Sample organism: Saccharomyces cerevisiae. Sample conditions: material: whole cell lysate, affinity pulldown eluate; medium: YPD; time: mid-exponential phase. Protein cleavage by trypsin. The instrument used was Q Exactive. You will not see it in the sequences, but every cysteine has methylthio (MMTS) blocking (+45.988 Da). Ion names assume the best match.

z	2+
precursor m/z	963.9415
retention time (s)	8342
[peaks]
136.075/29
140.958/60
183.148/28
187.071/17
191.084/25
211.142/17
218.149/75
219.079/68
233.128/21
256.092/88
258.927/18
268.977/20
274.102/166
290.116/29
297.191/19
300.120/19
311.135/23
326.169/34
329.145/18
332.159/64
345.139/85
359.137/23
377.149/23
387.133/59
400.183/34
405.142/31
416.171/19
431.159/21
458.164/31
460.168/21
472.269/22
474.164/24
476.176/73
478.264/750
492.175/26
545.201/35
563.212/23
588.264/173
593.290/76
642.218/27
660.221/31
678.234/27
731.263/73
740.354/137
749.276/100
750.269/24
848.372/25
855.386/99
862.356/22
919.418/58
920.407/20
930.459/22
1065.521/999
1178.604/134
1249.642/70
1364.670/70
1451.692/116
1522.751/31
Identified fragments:
ion	m/z
y2	218.149
y4	478.264
y5	593.290
y6	740.354
y7	855.386
y9	1065.521
y10	1178.604
y11	1249.642
y12	1364.670
y13	1451.692
y14	1522.751
b2	187.071
b3	274.102
b4	405.142
b5	476.176
b6	563.212
b7	678.234
b8	749.276
b9	862.356
y17-18^2	919.418
b3-18	256.092
b4-18	387.133
b5-18	458.164
b6-18	545.201
b7-18	660.221
b8-18	731.263
a4	377.149
IP-28 internal	183.148
SM-28 internal	191.084
IP internal	211.142
SM internal	219.079
SMA internal	290.116
PID internal	326.169
PYA internal	332.159
ASDA internal	345.139
PIDFD internal	588.264
immonium Y	136.075
Matches:
1. ADSMASDAIPIDFDPYAK (prob. 99%)
PTMs: none; Error: -1.7 ppm; Share of listed intensity explained: 89%; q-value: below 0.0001; Residues whose order the peaks leave open: A1-D2, P10-I11, P15-Y16, A17-K18